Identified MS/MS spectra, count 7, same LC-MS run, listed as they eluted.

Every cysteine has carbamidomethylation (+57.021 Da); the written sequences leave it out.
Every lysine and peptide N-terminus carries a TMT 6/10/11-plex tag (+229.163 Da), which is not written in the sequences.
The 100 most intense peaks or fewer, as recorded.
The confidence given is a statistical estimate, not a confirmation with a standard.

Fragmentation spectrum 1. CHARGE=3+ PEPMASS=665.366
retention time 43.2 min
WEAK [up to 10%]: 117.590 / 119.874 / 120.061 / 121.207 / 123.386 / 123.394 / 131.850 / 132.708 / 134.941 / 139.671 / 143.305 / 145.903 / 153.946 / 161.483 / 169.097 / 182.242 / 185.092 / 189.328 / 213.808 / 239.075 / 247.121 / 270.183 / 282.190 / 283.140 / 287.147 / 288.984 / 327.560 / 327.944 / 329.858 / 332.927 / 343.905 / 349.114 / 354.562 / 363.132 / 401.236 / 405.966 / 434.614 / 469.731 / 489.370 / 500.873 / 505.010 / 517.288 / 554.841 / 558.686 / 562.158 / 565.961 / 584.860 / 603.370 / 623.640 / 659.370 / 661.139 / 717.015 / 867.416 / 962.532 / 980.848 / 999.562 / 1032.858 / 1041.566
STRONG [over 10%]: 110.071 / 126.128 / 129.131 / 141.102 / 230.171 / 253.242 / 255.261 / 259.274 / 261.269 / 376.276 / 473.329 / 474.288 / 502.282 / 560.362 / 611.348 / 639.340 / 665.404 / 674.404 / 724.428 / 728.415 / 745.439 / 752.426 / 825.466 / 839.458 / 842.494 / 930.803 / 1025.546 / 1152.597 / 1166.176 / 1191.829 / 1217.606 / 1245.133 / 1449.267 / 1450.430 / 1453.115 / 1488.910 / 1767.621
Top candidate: GNTHLSQGQPANSPK, very high, 99%
Modifications: only the fixed ones
Peak annotations: H immonium at 110.071; reporter at 126.128; reporter at 129.131; int. PA-CO at 141.102; int. PA at 169.097; int. SP at 185.092; whole tag at 230.171; int. GQP at 283.140; y1 at 376.276; b2 at 401.236; y2 at 473.329; a3 at 474.288; b3 at 502.282; y3 at 560.362; a4 at 611.348; b4 at 639.340; y4 at 674.404; a5 at 724.428; y5-NH3 at 728.415; y5 at 745.439; b5 at 752.426; y6-NH3 at 825.466; b6 at 839.458; y6 at 842.494; b9 at 1152.597

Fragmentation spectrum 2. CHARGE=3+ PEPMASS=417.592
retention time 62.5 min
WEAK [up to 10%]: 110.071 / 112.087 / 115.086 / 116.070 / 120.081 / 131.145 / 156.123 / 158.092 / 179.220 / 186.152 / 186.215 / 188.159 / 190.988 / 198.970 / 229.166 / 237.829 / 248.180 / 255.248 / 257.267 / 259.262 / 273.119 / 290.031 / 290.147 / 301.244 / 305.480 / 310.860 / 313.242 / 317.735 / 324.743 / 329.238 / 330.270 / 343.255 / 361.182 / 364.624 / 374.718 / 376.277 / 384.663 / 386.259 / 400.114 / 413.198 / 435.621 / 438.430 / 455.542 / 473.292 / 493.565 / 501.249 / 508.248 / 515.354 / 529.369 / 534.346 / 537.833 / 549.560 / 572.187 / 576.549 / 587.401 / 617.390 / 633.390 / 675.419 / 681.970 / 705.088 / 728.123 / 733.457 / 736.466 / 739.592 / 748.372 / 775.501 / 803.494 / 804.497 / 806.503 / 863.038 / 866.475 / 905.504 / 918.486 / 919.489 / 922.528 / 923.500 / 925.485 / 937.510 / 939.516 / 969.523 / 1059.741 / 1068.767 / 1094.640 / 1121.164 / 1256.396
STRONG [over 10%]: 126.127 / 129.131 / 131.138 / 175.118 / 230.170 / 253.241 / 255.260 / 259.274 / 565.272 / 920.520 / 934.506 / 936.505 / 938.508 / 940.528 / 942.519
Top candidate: VKGFADR, high, 90%
Modifications: only the fixed ones
Peak annotations: R-NH3 immonium at 112.087; F immonium at 120.081; reporter at 126.127; reporter at 129.131; reporter at 131.138; reporter at 131.145; y1-NH3 at 158.092; y1 at 175.118; whole tag at 230.170; y2-NH3 at 273.119; y2 at 290.147; a1 at 301.244; b1 at 329.238; y3 at 361.182; y4 at 508.248; y5 at 565.272; y6-NH3 at 905.504; y6 at 922.528

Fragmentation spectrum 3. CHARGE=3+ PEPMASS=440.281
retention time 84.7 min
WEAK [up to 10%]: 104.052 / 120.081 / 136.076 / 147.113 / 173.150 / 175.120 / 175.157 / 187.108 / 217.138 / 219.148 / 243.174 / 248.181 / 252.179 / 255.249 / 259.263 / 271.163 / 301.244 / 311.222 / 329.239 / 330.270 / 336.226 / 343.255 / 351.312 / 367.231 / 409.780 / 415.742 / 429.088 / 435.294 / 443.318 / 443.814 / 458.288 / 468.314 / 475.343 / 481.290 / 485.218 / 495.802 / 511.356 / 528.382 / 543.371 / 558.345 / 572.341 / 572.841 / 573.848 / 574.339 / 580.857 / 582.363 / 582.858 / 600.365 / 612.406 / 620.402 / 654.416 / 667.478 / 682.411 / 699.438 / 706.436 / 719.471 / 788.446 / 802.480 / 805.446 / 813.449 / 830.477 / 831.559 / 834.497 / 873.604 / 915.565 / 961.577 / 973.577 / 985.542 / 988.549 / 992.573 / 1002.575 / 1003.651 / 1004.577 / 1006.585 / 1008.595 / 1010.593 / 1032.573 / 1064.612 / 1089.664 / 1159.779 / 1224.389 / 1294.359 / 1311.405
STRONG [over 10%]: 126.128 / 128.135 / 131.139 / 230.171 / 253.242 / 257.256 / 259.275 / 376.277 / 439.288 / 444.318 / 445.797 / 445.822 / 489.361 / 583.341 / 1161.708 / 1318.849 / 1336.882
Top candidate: VRDVMLK, high, 90%
Modifications: only the fixed ones
Peak annotations: M immonium at 104.052; reporter at 126.128; reporter at 128.135; reporter at 131.139; whole tag at 230.171; b2²⁺ at 243.174; a1 at 301.244; b1 at 329.239; y1 at 376.277; b5²⁺ at 415.742; b2-NH3 at 468.314; y2 at 489.361; y6²⁺ at 495.802; b3-H2O at 582.363; b3-NH3 at 583.341; b3 at 600.365; y3 at 620.402; b4-NH3 at 682.411; b4 at 699.438; y4 at 719.471; a5 at 802.480; b5-NH3 at 813.449; b5 at 830.477; y5 at 834.497; y6-NH3 at 973.577

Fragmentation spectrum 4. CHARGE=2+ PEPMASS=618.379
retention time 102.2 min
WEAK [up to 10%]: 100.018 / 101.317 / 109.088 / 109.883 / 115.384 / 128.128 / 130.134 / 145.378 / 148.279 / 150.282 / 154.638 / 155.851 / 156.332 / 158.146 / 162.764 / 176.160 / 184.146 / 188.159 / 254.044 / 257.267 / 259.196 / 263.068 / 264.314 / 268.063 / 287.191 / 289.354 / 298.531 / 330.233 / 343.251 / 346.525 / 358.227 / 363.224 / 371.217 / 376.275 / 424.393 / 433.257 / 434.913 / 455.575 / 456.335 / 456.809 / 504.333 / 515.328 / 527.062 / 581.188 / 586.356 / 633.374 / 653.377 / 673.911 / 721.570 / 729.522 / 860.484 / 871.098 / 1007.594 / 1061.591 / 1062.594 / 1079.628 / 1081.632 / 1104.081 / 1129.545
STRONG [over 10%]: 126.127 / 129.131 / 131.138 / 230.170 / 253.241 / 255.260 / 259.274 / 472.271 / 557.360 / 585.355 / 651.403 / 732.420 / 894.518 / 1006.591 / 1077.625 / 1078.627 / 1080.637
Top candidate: GANIFQK, high, 90%
Modifications: only the fixed ones
Peak annotations: reporter at 126.127; reporter at 128.128; reporter at 129.131; reporter at 130.134; reporter at 131.138; whole tag at 230.170; a1 at 259.196; b1 at 287.191; a2 at 330.233; b2 at 358.227; y1 at 376.275; b3 at 472.271; y2 at 504.333; a4 at 557.360; b4 at 585.355; b4 M+1 at 586.356; y3 at 651.403; b5 at 732.420; b6 at 860.484

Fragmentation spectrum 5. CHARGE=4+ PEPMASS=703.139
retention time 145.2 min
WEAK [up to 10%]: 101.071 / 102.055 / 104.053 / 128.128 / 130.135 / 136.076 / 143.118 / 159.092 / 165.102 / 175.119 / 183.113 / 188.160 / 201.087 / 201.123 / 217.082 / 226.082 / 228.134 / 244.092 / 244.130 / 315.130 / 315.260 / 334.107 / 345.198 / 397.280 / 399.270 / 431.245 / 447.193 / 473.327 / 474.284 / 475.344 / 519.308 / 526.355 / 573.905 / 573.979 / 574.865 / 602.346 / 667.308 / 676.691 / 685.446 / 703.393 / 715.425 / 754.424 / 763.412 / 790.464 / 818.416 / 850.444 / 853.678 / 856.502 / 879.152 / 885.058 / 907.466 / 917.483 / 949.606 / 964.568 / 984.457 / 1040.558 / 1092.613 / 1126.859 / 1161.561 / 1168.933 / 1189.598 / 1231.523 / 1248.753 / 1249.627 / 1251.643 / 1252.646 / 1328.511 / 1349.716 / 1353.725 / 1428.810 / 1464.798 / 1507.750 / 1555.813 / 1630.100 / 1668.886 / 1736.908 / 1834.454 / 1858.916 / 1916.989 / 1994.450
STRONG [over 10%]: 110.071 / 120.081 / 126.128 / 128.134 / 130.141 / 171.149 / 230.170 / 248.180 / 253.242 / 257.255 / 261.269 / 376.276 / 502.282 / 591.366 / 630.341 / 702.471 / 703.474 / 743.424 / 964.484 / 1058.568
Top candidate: SGGAQLLSDMIVSKGGSGDSQK, very high, 99%
Modifications: only the fixed ones
Peak annotations: Q immonium at 101.071; M immonium at 104.053; reporter at 126.128; reporter at 128.128; reporter at 128.134; reporter at 130.135; reporter at 130.141; whole tag at 230.170; int. SDM at 334.107; y1 at 376.276; b3 at 431.245; int. LSDM at 447.193; a4 at 474.284; b4 at 502.282; y3 at 591.366; a5 at 602.346; b5 at 630.341; a6 at 715.425; b6 at 743.424; y11²⁺ at 754.424; y5 at 763.412; y6 at 850.444; b7 at 856.502; y7 at 907.466; y8 at 964.484; b9-H2O at 1040.558; b9 at 1058.568; b10 at 1189.598

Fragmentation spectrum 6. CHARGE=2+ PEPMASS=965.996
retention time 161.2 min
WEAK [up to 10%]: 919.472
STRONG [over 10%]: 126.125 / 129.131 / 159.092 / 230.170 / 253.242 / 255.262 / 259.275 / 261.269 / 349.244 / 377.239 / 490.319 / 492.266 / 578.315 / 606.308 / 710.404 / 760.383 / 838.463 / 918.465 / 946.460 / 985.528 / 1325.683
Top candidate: FDNPGWFQGYGGK, very high, 99%
Modifications: only the fixed ones
Peak annotations: reporter at 126.125; reporter at 129.131; W immonium at 159.092; whole tag at 230.170; a1 at 349.244; b1 at 377.239; y3 at 490.319; b2 at 492.266; a3 at 578.315; b3 at 606.308; y5 at 710.404; b5 at 760.383; y6 at 838.463; a6 at 918.465; a6 M+1 at 919.472; b6 at 946.460; y7 at 985.528; y10 at 1325.683

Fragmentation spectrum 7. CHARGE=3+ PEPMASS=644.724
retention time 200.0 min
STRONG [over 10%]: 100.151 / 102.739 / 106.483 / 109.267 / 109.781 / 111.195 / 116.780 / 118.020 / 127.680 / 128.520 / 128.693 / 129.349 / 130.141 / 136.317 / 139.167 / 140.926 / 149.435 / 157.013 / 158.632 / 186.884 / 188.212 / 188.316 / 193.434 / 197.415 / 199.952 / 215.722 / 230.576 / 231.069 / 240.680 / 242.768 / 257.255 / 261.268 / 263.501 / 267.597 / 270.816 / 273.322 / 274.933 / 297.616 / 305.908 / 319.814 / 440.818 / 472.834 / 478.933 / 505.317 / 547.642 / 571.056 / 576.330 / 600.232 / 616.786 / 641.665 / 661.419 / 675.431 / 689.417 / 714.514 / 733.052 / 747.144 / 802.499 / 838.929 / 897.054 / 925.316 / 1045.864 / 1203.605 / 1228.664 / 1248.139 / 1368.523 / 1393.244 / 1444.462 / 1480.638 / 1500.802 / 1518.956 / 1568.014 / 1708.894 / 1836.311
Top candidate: AQFLLLDNLGIEK, high, 90%
Modifications: only the fixed ones
Peak annotations: reporter at 130.141; y2 at 505.317; b3 at 576.330; a4 at 661.419; y4 at 675.431; b4 at 689.417; b5 at 802.499

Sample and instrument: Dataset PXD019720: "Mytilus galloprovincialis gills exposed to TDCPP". Sample species: Mytilus galloprovincialis. Sample details: run type: fraction series; material: gills; mixed conditions: control, solvent control (acetone) and TDCPP 10 µg/L at 7 and 28 days; extract: high pH reversed-phase peptide fraction; fraction: fraction 7. The peptides result from digestion with trypsin. Instrument of acquisition: LTQ Orbitrap Elite.